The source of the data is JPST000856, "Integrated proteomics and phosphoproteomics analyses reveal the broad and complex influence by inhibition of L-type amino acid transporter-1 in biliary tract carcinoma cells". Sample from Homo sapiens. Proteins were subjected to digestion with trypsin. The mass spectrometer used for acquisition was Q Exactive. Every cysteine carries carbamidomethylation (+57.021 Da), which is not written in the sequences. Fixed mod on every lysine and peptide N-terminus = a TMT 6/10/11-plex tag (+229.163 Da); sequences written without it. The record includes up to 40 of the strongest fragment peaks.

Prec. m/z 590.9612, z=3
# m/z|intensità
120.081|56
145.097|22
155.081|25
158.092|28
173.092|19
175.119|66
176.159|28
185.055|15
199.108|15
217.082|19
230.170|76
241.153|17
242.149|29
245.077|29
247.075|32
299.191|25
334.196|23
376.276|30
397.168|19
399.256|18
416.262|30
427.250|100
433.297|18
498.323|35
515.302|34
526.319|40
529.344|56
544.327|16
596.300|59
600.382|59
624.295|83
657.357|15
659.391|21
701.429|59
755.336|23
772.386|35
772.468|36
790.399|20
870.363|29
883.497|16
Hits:
1. S(ph)QVMDEATALQLR [confident]
Chemical formula: C68[13C]4H125N19[15N]O27PS | Bond coverage: 10 of 12 | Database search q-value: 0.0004 | Precursor neutral mass: 1769.862 Da | Order not shown by the fragments: Q2-V3, Q11-L12
Annotation: [(175.119, "y1"), (416.262, "y3"), (529.344, "y4"), (600.382, "y5"), (701.429, "y6"), (772.468, "y7"), (397.168, "b1"), (624.295, "b3"), (755.336, "b4"), (870.363, "b5"), (158.092, "y1-NH3"), (883.497, "y8-H2O"), (427.250, "b2-H3PO4"), (526.319, "b3-H3PO4"), (657.357, "b4-H3PO4"), (772.386, "b5-H3PO4"), (596.300, "a3"), (145.097, "int(AT-CO)"), (155.081, "int(AT-H2O)"), (173.092, "int(AT)"), (217.082, "int(DE-CO)"), (242.149, "int(LQ)"), (245.077, "int(DE)"), (247.075, "int(MD)"), (230.170, "cleaved tag")]